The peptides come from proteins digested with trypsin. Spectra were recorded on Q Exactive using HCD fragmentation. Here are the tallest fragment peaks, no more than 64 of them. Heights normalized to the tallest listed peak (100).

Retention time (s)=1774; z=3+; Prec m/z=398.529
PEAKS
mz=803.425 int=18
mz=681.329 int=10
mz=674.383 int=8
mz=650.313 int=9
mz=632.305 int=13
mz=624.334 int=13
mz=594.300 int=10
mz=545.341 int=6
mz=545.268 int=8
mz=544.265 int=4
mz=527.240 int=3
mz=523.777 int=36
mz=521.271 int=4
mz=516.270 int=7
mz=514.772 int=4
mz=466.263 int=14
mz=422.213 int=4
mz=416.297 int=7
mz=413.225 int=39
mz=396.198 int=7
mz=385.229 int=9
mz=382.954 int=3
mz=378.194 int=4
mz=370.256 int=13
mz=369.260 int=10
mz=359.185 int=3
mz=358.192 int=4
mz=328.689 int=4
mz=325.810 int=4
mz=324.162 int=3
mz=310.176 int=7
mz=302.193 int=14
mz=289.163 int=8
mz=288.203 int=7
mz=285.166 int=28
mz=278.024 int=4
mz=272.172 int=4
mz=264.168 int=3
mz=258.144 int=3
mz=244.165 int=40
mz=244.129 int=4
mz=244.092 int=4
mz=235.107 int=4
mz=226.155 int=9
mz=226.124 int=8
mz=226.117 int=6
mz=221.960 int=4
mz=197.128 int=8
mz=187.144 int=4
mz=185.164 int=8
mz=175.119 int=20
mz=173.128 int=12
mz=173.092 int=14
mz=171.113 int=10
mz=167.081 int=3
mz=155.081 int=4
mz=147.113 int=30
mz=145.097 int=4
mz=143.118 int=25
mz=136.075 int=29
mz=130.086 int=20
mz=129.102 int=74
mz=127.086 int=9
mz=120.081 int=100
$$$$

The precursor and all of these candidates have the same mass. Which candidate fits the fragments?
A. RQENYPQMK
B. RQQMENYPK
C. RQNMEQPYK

Option: B; peptide: RQQMENYPK.

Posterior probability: 99%
Explained peaks: y1-H2O+ = 129.10; y1-NH3+ = 130.09; Y immonium = 136.08; y1+ = 147.11; y2-H2O+ = 226.16; y2+ = 244.17; b2+ = 285.17; a3+ = 385.23; b3-NH3+ = 396.20; b3+ = 413.23; a4+ = 516.27; y4+ = 521.27; b4-NH3+ = 527.24; b4+ = 544.27; y5-H2O+ = 632.31; y5+ = 650.31